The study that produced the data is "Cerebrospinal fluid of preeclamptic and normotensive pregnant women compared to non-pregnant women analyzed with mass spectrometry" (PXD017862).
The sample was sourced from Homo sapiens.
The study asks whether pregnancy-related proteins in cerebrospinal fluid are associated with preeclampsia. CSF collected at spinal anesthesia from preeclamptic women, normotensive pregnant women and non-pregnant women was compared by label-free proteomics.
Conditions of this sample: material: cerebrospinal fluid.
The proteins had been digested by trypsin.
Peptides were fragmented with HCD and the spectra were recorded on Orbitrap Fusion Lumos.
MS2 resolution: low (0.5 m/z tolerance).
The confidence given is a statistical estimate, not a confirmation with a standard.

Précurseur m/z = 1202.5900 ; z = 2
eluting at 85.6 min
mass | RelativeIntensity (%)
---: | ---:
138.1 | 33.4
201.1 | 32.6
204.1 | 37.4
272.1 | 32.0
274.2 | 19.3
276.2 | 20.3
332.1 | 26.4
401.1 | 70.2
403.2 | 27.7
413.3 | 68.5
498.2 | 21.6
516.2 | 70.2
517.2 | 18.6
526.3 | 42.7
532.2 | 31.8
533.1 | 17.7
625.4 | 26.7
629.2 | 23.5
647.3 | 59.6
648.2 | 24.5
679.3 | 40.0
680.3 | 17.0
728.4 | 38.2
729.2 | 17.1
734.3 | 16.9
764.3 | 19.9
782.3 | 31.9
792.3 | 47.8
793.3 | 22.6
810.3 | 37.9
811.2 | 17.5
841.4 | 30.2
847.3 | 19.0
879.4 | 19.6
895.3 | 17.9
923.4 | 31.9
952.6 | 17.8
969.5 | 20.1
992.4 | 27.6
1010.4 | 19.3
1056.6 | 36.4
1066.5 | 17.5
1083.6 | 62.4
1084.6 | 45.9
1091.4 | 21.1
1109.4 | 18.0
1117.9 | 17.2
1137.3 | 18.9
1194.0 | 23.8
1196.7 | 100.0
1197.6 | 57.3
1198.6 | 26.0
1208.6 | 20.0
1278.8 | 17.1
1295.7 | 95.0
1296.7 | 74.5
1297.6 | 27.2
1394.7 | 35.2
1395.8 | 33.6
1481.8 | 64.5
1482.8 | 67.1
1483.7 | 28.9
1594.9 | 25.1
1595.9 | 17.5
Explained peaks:
m/z 276.2: y2 +EK
m/z 413.3: y3 +H
m/z 526.3: y4 +L
m/z 625.4: y5 +V
m/z 728.4: y6 +C
m/z 841.4: y7 +L
m/z 969.5: y8 +Q
m/z 1083.6: y9 +N
m/z 1196.7: y10 +L
m/z 1295.7: y11 +V
m/z 1394.7: y12 +V
m/z 1481.8: y13 +S
m/z 1594.9: y14 +L
m/z 879.4: y15^2 +Y
m/z 1137.3: y20^2
m/z 332.1: b3 +MPC
m/z 403.2: b4 +A
m/z 532.2: b5 +E
m/z 647.3: b6 +D
m/z 810.3: b7 +Y
m/z 923.4: b8 +L
m/z 1010.4: b9 +S
m/z 1109.4: b10 +V
m/z 1208.6: b11 +V
m/z 1066.5: y9-17
m/z 1278.8: y11-17
m/z 629.2: b6-18
m/z 792.3: b7-18
m/z 992.4: b9-18
m/z 1091.4: b10-18
m/z 201.1: a2
m/z 782.3: a7
m/z 895.3: a8
m/z 648.2: b6 M+1
m/z 729.2: y6 M+1
m/z 793.3: b7-18 M+1
m/z 811.2: b7 M+1
m/z 1084.6: y9 M+1
m/z 1197.6: y10 M+1
m/z 1296.7: y11 M+1
m/z 1395.8: y12 M+1
m/z 1482.8: y13 M+1
m/z 1595.9: y14 M+1
Top candidate: MPCAEDYLSVVLNQLCVLHEK (99%)
Mods: none
Mass error: +0.7 ppm
Matched intensity: 72%
From protein: Albumin (ALB, P02768)
Position in protein: 470-490
Measured neutral mass: 2403.165 Da